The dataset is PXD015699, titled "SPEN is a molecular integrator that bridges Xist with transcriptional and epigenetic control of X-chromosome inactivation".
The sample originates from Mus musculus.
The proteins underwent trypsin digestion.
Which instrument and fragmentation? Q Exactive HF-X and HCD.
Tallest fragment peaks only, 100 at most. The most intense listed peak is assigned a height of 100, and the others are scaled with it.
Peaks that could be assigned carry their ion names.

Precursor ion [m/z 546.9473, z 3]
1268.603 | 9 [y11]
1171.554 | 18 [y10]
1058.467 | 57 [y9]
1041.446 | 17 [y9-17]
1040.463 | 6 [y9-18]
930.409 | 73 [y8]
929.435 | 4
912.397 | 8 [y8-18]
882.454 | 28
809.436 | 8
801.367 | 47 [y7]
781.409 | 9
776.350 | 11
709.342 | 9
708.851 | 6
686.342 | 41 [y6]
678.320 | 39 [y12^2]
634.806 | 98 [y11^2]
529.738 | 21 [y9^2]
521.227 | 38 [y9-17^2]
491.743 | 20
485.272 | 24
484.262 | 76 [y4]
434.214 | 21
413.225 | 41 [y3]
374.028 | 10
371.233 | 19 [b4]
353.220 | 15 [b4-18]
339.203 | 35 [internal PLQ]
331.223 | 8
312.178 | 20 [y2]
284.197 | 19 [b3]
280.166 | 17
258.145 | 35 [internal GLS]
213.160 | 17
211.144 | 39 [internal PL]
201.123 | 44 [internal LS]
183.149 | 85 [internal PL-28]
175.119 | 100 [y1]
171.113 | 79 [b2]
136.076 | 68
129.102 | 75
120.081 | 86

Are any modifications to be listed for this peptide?
No, nothing to report.

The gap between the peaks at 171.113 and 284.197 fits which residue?
Difference 113.084, in line with leucine or isoleucine (L/I) (residue mass 113.084).

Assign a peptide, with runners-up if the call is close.
LGLSPLQEDCVATHR (99%)

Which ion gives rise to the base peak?
The ion y1 accounts for m/z 175.119: the last residue (R), charge 1+.

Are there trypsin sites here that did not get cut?
Count: 0.

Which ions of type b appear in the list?
b2, b3 and b4.